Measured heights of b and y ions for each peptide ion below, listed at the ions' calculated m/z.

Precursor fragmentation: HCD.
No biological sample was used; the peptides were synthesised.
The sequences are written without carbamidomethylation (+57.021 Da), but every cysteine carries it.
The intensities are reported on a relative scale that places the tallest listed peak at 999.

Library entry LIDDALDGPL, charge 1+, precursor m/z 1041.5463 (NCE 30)
227.18	314	b2
229.15	721	y2
286.18	333	y3
342.20	259	b3
401.20	92	y4
457.23	370	b4
514.29	130	y5
528.27	999	b5
641.35	130	b6
756.38	92	b7
813.40	55	b8

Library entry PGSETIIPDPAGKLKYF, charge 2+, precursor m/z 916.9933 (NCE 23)
155.08	20	b2
242.11	30	b3
329.15	40	y2
371.16	260	b4
457.24	150	y3
472.20	160	b5
570.33	70	y4
585.29	519	b6
688.87	70	b14^2+
698.37	999	b7
752.92	889	b15^2+
755.45	50	y6
795.42	20	b8
796.44	20	y14^2+
834.45	649	b16^2+
839.96	50	y15^2+
868.47	50	y16^2+
910.45	529	b9
923.53	769	y8
1038.56	30	y9
1078.54	30	b11
1135.61	949	y10
1248.70	260	y11
1263.66	40	b13
1361.78	50	y12
1376.74	60	b14
1462.83	40	y13
1504.84	20	b15

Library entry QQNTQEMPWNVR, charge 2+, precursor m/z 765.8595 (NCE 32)
175.12	210	y1
257.12	140	b2
274.19	80	y2
388.23	100	y3
472.22	40	b4
574.31	60	y4
600.27	10	b5
671.36	999	y5
729.32	20	b6
802.40	480	y6
931.45	380	y7
1059.50	290	y8
1160.55	200	y9
1274.59	370	y10

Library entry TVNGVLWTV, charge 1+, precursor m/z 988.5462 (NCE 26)
201.12	189	b2
219.13	151	y2
315.17	151	b3
372.19	603	b4
405.21	245	y3
471.26	999	b5
518.30	283	y4
584.34	942	b6
674.39	75	y6
770.42	829	b7
788.43	189	y7
871.47	698	b8

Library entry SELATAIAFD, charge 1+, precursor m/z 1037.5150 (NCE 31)
217.08	370	b2
281.11	240	y2
330.17	703	b3
352.15	55	y3
401.20	574	b4
465.23	55	y4
502.25	351	b5
573.29	999	b6
686.37	240	b7
757.41	111	b8